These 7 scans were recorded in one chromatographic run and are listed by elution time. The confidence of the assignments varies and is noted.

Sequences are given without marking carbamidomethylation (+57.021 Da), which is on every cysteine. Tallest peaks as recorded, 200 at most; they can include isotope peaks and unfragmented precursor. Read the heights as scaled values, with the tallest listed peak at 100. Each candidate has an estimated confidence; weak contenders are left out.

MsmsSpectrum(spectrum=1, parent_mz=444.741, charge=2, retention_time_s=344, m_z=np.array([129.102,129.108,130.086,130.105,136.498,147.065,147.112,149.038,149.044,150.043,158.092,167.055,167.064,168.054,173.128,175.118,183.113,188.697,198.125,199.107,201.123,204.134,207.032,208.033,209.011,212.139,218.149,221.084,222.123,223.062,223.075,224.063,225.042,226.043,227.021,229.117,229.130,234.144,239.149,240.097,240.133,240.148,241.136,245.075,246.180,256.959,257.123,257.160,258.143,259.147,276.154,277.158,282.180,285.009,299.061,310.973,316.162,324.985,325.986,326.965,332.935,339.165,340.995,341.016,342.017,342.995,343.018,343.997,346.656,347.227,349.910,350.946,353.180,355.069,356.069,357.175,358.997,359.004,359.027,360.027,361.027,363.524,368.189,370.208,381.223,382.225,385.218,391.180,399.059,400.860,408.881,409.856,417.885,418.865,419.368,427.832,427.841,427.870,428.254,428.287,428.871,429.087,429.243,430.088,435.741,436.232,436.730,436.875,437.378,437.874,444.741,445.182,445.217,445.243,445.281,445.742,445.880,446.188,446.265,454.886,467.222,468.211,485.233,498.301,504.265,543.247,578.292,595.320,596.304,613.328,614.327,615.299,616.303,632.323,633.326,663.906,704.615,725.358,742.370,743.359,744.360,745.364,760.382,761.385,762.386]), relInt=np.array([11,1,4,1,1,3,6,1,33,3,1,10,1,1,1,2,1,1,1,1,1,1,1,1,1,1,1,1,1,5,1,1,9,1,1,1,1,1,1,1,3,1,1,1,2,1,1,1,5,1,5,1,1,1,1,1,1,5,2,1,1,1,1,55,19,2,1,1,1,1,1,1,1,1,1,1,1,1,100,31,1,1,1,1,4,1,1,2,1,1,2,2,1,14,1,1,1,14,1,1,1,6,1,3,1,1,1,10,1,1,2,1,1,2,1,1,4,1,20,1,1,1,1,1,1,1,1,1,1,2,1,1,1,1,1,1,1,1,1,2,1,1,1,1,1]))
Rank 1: KQVEQEK, 30%; alternatively KQIDQEK, 25%; alternatively KQQLDEK, 5%
Different peptides fit this precursor.
What each peak is (first sequence): {"129.102": "y1-H2O", "147.112": "y1", "258.143": "y2-H2O", "276.154": "y2", "130.086": "y1-NH3", "240.133": "b2-NH3", "743.359": "y6-NH3", "445.243": "precursor^2+ M+1", "444.741": "precursor^2+", "613.328": "b5", "614.327": "b5 M+1", "742.370": "b6", "760.382": "y6", "259.147": "y2-H2O M+1", "130.105": "y1-H2O M+1", "744.360": "y6-NH3 M+1", "239.149": "b2-H2O", "615.299": "y5-NH3", "277.158": "y2 M+1", "596.304": "b5-NH3", "632.323": "y5", "257.160": "b2", "633.326": "y5 M+1", "436.232": "precursor-NH3^2+", "445.742": "precursor^2+ M+2", "616.303": "y5-NH3 M+1", "745.364": "y6-NH3 M+2", "595.320": "b5-H2O", "241.136": "b2-NH3 M+1", "435.741": "precursor-H2O^2+"}

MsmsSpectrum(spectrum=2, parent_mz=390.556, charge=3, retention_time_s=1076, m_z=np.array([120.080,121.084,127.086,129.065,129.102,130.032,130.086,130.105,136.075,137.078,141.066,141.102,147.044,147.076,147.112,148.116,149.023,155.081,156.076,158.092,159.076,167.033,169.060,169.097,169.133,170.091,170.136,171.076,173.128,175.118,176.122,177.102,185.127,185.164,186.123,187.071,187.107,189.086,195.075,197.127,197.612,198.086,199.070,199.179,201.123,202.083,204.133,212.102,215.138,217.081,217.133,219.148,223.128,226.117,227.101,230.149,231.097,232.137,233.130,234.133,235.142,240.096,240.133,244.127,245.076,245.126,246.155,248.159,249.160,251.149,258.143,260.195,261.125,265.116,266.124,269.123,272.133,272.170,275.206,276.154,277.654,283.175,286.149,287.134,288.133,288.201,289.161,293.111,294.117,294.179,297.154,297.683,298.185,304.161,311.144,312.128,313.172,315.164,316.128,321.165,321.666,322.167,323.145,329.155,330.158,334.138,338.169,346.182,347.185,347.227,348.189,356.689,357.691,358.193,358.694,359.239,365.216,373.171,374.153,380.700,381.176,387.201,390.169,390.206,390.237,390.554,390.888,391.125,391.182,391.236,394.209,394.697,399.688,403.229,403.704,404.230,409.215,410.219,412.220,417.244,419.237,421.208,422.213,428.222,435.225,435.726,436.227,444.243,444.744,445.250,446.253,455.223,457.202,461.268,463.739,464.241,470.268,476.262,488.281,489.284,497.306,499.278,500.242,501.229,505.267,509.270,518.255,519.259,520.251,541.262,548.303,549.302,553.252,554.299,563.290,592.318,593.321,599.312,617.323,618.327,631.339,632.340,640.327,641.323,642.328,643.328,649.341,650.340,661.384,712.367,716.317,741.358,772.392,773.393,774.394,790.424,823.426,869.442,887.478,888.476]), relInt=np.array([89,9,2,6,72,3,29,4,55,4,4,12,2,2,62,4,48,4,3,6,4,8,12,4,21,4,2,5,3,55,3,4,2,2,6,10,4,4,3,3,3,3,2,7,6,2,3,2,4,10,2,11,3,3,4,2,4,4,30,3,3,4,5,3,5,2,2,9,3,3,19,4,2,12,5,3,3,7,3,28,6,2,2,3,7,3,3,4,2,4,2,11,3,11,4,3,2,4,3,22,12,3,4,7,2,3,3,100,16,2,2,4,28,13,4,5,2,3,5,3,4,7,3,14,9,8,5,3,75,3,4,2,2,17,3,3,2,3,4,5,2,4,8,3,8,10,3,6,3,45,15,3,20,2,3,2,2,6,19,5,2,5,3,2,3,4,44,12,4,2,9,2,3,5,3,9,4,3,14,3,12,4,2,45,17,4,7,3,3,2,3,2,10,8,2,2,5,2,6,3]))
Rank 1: PGKPEISNVTK, 65%
What each peak is: {"129.102": "y1-H2O", "147.112": "y1", "130.086": "y1-NH3", "435.726": "y8-NH3^2+", "548.303": "y5", "248.159": "y2", "390.554": "precursor^3+", "387.201": "y7-NH3^2+", "444.243": "y8^2+", "887.478": "y8", "823.426": "b8", "390.888": "precursor^3+ M+1", "130.105": "y1-H2O M+1", "155.081": "b2", "509.270": "b5", "148.116": "y1 M+1", "412.220": "b8^2+", "249.160": "y2 M+1", "403.704": "b8-NH3^2+", "888.476": "y8 M+1", "436.227": "y8-NH3^2+ M+1", "661.384": "y6", "444.744": "y8^2+ M+1", "283.175": "b3", "549.302": "y5 M+1", "127.086": "a2", "461.268": "y4", "347.227": "y3", "790.424": "y7", "230.149": "y2-H2O"}

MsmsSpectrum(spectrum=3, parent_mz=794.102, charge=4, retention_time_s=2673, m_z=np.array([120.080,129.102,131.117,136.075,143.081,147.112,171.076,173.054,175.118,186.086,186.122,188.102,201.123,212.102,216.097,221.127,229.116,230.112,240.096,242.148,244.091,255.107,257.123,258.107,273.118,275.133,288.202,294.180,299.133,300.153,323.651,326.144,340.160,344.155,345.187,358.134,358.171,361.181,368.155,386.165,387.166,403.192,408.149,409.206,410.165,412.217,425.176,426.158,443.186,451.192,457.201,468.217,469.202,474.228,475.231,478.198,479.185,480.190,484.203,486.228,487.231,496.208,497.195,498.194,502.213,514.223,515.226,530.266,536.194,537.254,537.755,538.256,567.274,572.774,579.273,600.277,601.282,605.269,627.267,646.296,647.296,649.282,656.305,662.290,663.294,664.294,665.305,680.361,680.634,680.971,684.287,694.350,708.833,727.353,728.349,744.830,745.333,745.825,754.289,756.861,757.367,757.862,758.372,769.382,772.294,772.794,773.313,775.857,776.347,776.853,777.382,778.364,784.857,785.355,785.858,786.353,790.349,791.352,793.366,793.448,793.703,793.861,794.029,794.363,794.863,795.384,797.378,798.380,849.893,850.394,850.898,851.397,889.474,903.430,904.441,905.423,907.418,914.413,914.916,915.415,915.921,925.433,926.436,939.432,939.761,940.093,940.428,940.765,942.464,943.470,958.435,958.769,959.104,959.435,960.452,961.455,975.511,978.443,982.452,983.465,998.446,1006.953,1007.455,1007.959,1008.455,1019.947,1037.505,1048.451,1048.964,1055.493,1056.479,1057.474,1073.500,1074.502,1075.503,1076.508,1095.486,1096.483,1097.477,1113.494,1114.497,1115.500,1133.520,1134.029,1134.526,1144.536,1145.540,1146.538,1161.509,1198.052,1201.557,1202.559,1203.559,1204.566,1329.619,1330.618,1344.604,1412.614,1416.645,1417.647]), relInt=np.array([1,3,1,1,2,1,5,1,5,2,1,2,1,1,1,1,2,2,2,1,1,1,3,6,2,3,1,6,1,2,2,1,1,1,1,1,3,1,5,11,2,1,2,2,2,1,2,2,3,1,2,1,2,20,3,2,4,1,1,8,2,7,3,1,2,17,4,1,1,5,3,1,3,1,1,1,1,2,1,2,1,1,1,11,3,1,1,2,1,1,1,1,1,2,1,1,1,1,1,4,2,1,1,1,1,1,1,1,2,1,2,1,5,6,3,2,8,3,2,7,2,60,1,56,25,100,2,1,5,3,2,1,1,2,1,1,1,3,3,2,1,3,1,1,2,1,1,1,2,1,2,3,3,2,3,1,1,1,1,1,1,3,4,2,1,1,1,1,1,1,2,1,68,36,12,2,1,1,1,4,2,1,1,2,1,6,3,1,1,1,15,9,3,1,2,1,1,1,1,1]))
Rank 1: GDQGPMGHQGPVGQEGEP[+15.9949]GRP[+15.9949]GSPGLP[+15.9949]GM[+15.9949]P[+15.9949]GR, 5%; alternatively GDQGPMGHQGPVGQEGEP[+15.9949]GRP[+15.9949]GSP[+15.9949]GLP[+15.9949]GMP[+15.9949]GR, 5%; alternatively GDQGPMGHQGPVGQEGEPGRP[+15.9949]GSP[+15.9949]GLP[+15.9949]GM[+15.9949]P[+15.9949]GR, 5%; alternatively GDQGPMGHQGPVGQEGEP[+15.9949]GRPGSP[+15.9949]GLP[+15.9949]GM[+15.9949]P[+15.9949]GR, 5%
Positional isomers that this scan does not fully resolve.
What each peak is (first sequence): {"1073.500": "y11", "1074.502": "y11 M+1", "1075.503": "y11 M+2", "662.290": "y6", "258.107": "internal P[+15.9949]GS", "849.893": "y17^2+", "537.254": "y11^2+", "175.118": "y1", "756.861": "y15^2+", "1007.455": "y20^2+ M+1", "850.394": "y17^2+ M+1", "663.294": "y6 M+1", "1006.953": "y20^2+", "914.413": "y18^2+", "914.916": "y18^2+ M+1", "958.769": "y29^3+ M+1", "959.104": "y29^3+ M+2", "537.755": "y11^2+ M+1", "757.367": "y15^2+ M+1", "240.096": "internal P[+15.9949]GS-H2O", "939.761": "y28^3+ M+1", "1056.479": "y21^2+", "1076.508": "y11 M+3", "959.435": "y29^3+ M+3", "958.435": "y29^3+", "1007.959": "y20^2+ M+2", "915.415": "y18^2+ M+2", "273.118": "a3", "1134.029": "y23^2+ M+1", "850.898": "y17^2+ M+2", "757.862": "y15^2+ M+2", "940.093": "y28^3+ M+2", "173.054": "b2", "940.428": "y28^3+ M+3", "939.432": "y28^3+", "299.133": "internal GSPG", "664.294": "y6 M+2", "1134.526": "y23^2+ M+2", "1133.520": "y23^2+", "978.443": "y19^2+", "538.256": "y11^2+ M+2", "345.187": "y3", "358.134": "b4", "851.397": "y17^2+ M+3", "1055.493": "y11-H2O", "1008.455": "y20^2+ M+3", "915.921": "y18^2+ M+3", "1161.509": "b12", "998.446": "y20-NH3^2+"}

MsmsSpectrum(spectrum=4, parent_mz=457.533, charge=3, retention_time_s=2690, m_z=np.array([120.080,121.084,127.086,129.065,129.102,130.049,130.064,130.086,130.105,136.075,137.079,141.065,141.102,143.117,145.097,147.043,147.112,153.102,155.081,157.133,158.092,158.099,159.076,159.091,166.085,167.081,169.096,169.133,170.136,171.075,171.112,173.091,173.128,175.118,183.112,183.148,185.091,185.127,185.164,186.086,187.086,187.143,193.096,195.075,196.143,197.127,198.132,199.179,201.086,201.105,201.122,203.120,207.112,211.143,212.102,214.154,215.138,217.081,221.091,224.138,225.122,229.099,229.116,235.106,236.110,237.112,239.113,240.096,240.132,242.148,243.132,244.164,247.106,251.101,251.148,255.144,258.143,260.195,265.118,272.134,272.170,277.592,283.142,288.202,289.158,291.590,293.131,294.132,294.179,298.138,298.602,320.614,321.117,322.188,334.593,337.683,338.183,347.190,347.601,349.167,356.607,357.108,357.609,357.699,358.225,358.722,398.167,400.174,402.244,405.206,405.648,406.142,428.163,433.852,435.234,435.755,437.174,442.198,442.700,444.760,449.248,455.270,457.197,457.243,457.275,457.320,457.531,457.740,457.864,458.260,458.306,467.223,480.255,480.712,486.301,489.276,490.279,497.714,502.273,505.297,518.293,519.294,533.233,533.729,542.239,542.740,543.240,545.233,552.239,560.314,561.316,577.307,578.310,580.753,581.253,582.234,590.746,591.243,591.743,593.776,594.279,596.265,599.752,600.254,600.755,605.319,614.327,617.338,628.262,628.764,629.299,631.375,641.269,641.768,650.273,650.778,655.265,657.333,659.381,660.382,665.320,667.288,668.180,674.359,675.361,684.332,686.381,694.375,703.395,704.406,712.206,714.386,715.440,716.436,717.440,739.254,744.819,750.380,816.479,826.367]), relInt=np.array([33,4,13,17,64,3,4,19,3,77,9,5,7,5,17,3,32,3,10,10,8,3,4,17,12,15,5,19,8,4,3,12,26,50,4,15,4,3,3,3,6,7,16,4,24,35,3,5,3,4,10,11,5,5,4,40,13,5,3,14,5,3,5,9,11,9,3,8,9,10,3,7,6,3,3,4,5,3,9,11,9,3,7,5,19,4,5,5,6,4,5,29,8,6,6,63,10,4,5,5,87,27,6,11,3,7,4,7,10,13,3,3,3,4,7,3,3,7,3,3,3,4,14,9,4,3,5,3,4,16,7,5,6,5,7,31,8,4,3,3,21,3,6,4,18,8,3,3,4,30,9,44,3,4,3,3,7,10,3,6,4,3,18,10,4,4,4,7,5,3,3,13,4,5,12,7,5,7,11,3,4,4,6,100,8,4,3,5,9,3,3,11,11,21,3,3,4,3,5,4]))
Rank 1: ATDAEADVASLNR, carrying a calcium ion in place of two protons (+37.947 Da) at an undetermined site, 90%
What each peak is: {"175.118": "y1", "489.276": "y4", "560.314": "y5", "289.158": "y2", "599.752": "y11^2+", "542.239": "y10^2+", "145.097": "a2", "650.273": "y12^2+", "173.091": "b2", "659.381": "y6", "272.134": "y2-NH3", "155.081": "b2-H2O", "591.243": "y11-NH3^2+", "600.254": "y11^2+ M+1", "402.244": "y3", "561.316": "y5 M+1", "158.092": "y1-NH3", "542.740": "y10^2+ M+1", "490.279": "y4 M+1", "650.778": "y12^2+ M+1", "442.198": "y8^2+", "590.746": "y11-H2O^2+", "533.233": "y10-H2O^2+", "641.768": "y12-NH3^2+", "457.531": "precursor^3+", "641.269": "y12-H2O^2+", "398.167": "y7-NH3^2+", "433.852": "y12^3+", "497.714": "y9-H2O^2+", "457.864": "precursor^3+ M+1", "600.755": "y11^2+ M+2", "442.700": "y8^2+ M+1", "591.743": "y11-NH3^2+ M+1", "660.382": "y6 M+1", "712.206": "b7", "543.240": "y10^2+ M+2"}

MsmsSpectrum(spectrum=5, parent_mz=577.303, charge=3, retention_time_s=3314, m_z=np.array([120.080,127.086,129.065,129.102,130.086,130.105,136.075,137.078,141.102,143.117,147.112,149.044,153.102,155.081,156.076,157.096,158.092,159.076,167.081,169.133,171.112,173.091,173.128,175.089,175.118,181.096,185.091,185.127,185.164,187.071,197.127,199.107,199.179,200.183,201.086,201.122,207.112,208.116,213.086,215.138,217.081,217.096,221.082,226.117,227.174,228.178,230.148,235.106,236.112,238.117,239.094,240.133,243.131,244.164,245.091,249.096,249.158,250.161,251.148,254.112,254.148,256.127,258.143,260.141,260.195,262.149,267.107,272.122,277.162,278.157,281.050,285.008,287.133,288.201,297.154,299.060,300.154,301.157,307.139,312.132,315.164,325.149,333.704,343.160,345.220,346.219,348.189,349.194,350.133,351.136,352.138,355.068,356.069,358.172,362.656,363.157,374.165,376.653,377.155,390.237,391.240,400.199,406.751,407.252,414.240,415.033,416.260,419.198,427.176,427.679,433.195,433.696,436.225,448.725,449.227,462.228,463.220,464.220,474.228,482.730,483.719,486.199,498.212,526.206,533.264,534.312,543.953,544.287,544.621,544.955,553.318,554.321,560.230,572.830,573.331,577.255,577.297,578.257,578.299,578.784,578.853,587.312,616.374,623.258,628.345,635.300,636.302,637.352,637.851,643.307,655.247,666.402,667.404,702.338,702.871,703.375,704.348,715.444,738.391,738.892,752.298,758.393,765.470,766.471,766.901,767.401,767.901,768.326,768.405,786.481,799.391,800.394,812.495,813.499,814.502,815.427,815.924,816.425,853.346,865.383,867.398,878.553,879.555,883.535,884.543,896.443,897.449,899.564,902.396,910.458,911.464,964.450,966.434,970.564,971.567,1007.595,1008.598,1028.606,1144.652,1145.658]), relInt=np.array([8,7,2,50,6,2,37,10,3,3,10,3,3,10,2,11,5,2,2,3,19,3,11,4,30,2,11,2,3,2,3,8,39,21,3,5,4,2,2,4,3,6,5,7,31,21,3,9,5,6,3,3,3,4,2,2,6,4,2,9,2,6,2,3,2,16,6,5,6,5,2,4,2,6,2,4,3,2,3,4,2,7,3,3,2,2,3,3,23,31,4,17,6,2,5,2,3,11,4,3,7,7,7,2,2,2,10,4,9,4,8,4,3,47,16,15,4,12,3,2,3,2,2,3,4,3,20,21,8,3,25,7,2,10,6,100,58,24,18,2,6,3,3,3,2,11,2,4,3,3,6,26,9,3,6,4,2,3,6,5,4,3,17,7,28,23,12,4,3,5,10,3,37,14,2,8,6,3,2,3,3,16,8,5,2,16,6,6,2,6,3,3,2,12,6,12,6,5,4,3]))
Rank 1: TPGVM[+15.9949]DSFLVLHQLR as its M+1 isotope, 70%; alternatively TP[+15.9949]GVMDSFLVLHQLR as its M+1 isotope, 15%
Positional isomers that this scan does not fully resolve.
What each peak is (first sequence): {"175.118": "y1", "666.402": "y5", "553.318": "y4", "171.112": "a2", "765.470": "y6", "878.553": "y7", "416.260": "y3", "667.404": "y5 M+1", "199.107": "b2", "120.080": "imm(F)", "879.555": "y7 M+1", "554.321": "y4 M+1", "766.471": "y6 M+1", "288.201": "y2", "277.162": "y4^2+", "256.127": "b3", "238.117": "b3-H2O", "158.092": "y1-NH3", "333.704": "y5^2+", "181.096": "b2-H2O"}

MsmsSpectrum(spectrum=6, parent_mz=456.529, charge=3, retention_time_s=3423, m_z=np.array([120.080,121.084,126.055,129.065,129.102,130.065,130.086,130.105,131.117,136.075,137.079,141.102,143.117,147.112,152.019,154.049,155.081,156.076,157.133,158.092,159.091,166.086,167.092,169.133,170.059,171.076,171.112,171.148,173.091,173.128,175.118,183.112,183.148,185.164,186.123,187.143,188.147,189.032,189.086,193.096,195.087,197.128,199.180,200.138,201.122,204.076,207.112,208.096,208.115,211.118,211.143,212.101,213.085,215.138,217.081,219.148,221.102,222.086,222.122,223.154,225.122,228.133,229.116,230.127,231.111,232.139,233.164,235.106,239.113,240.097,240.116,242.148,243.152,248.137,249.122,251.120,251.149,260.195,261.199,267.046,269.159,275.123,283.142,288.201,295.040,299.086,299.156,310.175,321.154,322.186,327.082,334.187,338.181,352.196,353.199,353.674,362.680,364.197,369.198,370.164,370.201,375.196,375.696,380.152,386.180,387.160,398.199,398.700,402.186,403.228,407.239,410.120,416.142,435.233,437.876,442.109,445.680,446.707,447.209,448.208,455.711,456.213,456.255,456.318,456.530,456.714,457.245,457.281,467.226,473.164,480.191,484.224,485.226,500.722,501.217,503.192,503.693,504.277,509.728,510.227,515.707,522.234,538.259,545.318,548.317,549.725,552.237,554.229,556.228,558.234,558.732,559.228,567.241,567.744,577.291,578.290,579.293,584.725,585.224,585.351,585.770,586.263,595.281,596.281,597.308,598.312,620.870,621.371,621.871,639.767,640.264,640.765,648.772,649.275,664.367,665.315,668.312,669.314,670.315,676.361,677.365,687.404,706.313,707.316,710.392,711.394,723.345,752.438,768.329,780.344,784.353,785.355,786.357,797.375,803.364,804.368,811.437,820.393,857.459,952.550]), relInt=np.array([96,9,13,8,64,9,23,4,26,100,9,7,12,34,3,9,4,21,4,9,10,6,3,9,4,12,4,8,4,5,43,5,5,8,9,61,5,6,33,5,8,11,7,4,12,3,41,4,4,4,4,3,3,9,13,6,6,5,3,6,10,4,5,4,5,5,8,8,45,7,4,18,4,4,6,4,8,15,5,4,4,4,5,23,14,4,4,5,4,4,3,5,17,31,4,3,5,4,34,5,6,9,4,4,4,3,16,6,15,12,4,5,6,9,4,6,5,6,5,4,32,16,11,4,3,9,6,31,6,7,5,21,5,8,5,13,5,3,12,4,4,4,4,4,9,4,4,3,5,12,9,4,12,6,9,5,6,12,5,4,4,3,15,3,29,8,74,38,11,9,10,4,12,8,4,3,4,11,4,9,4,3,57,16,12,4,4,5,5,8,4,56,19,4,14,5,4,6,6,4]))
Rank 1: AYDLQSDNLYK with a calcium ion in place of two protons (+37.947 Da) (unlocalised), 30%
What each peak is: {"136.075": "imm(Y)", "129.102": "y1-H2O", "207.112": "a2", "147.112": "y1", "130.086": "y1-NH3", "648.772": "y10^2+", "558.234": "y9-H2O^2+", "509.728": "y8^2+", "567.241": "y9^2+", "640.264": "y10-NH3^2+", "558.732": "y9-H2O^2+ M+1", "137.079": "imm(Y) M+1", "639.767": "y10-H2O^2+", "235.106": "b2", "649.275": "y10^2+ M+1", "500.722": "y8-H2O^2+", "567.744": "y9^2+ M+1", "501.217": "y8-NH3^2+", "310.175": "y2", "130.105": "y1-H2O M+1", "208.115": "a2 M+1", "640.765": "y10-NH3^2+ M+1", "510.227": "y8^2+ M+1", "380.152": "y6-H2O^2+", "559.228": "y9-H2O^2+ M+2", "456.530": "precursor^3+"}

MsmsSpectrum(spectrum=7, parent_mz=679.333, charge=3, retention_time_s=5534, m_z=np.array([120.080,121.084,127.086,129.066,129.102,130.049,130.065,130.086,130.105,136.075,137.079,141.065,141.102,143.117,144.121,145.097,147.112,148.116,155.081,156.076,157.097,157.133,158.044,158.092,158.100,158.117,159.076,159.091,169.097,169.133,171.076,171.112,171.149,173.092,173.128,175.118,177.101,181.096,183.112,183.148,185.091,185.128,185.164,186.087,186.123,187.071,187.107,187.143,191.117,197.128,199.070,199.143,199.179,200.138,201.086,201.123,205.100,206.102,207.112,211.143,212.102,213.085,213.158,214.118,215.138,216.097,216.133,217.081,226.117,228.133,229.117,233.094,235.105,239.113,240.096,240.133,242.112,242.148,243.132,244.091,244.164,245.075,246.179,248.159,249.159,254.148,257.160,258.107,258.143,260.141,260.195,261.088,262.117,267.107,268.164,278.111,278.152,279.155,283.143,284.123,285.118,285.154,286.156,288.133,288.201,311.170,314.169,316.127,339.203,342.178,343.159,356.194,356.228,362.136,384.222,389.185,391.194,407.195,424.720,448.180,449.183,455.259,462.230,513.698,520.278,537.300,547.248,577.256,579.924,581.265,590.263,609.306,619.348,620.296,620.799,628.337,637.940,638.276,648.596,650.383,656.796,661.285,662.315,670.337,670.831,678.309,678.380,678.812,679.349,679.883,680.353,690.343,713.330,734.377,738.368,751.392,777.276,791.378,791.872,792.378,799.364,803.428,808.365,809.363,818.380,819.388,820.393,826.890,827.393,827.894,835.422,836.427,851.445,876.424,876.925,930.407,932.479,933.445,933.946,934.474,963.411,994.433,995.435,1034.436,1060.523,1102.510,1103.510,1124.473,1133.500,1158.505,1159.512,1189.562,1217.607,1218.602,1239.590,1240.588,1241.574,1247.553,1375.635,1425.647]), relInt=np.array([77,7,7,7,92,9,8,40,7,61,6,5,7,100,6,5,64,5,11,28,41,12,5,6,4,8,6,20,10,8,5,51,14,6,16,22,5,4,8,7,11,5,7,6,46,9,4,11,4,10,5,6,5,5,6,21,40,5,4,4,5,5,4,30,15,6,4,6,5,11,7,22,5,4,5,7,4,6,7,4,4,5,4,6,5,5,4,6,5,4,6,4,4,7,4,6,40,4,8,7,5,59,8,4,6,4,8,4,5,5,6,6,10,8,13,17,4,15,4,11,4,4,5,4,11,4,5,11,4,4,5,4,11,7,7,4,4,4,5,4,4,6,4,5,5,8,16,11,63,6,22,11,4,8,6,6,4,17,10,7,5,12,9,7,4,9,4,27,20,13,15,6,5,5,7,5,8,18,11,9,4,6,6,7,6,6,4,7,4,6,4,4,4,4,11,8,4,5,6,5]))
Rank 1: AVNVAGVGEPGEVTDVIEMK + a sodium ion in place of a proton (+21.982 Da) (site open), 90%
What each peak is: {"143.117": "a2", "129.102": "y1-H2O", "147.112": "y1", "285.154": "b3", "171.112": "b2", "130.086": "y1-NH3", "278.152": "y2", "214.118": "internal GVG", "826.890": "y16^2+", "827.393": "y16^2+ M+1", "933.445": "y18^2+", "791.378": "y15^2+", "389.185": "y3-H2O", "407.195": "y3", "835.422": "y7", "827.894": "y16^2+ M+2", "384.222": "b4", "228.133": "internal VAG", "520.278": "y4", "619.348": "y5", "933.946": "y18^2+ M+1", "356.228": "a4", "819.388": "b9", "734.377": "y6", "286.156": "b3 M+1", "876.925": "y17^2+ M+1", "284.123": "internal PGE", "1102.510": "b12", "836.427": "y7 M+1", "144.121": "a2 M+1", "342.178": "internal NVAG", "876.424": "y17^2+", "148.116": "y1 M+1", "1425.647": "y13", "713.330": "y13^2+", "609.306": "y11^2+", "1103.510": "b12 M+1", "260.141": "y2-H2O", "1217.607": "y11", "820.393": "b9 M+1", "279.155": "y2 M+1", "257.160": "a3", "455.259": "b5", "1218.602": "y11 M+1"}

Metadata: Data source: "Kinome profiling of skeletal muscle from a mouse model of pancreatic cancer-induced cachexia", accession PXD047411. Sample origin: Mus musculus. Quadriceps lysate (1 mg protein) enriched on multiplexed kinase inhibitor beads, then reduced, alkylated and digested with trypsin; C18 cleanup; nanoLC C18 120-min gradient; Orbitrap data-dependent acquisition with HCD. The sample: strain: C57BL/6J; material: quadriceps muscle; extract: multiplexed kinase inhibitor bead enrichment. The protein sample was treated with trypsin for digestion. MS/MS on Q Exactive HF, fragmentation by HCD.